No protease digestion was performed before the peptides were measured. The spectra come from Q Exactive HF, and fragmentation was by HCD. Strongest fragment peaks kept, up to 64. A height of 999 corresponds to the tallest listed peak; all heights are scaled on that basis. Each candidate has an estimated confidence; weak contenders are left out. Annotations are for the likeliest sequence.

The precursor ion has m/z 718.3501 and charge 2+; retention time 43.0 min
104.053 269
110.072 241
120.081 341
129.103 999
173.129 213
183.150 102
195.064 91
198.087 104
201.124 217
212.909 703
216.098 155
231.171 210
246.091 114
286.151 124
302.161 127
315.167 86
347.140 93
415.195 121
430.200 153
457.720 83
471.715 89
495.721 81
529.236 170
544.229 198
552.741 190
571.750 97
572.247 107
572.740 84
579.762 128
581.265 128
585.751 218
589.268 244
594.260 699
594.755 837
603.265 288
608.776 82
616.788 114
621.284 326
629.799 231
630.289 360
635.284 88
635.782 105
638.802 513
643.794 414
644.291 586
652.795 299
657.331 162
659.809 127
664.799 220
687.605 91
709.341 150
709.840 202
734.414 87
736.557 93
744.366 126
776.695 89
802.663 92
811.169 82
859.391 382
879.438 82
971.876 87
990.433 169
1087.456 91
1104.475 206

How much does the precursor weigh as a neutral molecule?
(m/z − 1.00728) × 2 = 1434.686 Da.

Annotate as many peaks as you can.
104.05  M immonium
173.13  TV-CO internal
198.09  NT-H2O internal
201.12  TV internal
216.10  NT internal
231.17  y(2)
246.09  MN internal
286.15  b(2)
315.17  NTV internal
347.14  MNT internal
415.20  b(3)
430.20  b(7)²⁺
495.72  b(8)²⁺
529.24  b(4)
544.23  b(9)-NH3²⁺
552.74  b(9)²⁺
594.26  b(10)-H2O²⁺
594.76  b(10)-NH3²⁺
603.27  b(10)²⁺
643.79  b(11)-H2O²⁺
644.29  b(11)-NH3²⁺
652.80  b(11)²⁺
657.33  b(5)
709.34  parent-H2O²⁺
709.84  parent-NH3²⁺
744.37  b(6)
859.39  b(7)
990.43  b(8)
1087.46  b(9)-NH3
1104.48  b(9)

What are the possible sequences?
  REENKSDMNTVL [0.99]

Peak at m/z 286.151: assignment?
m/z 286.151, ion b(2), the first 2 residues (RE), charge 1+.

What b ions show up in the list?
b2, b3, b4, b5, b6, b7, b8, b9, b10 and b11.